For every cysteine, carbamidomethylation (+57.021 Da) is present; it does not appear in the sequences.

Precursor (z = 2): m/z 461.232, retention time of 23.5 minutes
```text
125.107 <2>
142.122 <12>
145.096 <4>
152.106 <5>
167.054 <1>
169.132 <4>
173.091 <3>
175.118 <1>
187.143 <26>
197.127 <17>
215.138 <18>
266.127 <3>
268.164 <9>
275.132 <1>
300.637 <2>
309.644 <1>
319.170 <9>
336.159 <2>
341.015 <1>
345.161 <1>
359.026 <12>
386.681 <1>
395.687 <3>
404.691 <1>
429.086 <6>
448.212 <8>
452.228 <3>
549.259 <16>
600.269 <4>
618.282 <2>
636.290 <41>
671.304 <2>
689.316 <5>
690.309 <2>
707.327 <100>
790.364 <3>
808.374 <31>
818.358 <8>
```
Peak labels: 175.118 is y1 +R, 319.170 is y3 +SG, 448.212 is y4 +E, 549.259 is y5 +T, 275.132 is y5(2+), 636.290 is y6 +S, 707.327 is y7 +A, 808.374 is y8 +T, 404.691 is y8(2+), 215.138 is b2 +LT, 266.127 is y5-H2O(2+), 618.282 is y6-H2O, 309.644 is y6-H2O(2+), 689.316 is y7-H2O, 345.161 is y7-H2O(2+), 790.364 is y8-H2O, 395.687 is y8-H2O(2+), 197.127 is b2-H2O, 268.164 is b3-H2O, 187.143 is a2, 452.228 is parent-H2O(2+), 145.096 is int(TA-CO), 173.091 is int(TA)
Call: LTASTESGR
How sure: 0.99
Competing matches: none found
Elemental formula: C36H64N12O16; Theoretical neutral mass: 920.4563 Da; Share of listed intensity explained: 83%; Bond coverage: 7 of 8; Neutral mass: 920.449 Da; Order not shown by the fragments: S7-G8

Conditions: The sample was obtained from Homo sapiens. Protein cleavage by trypsin. Tandem mass spectra were obtained by HCD.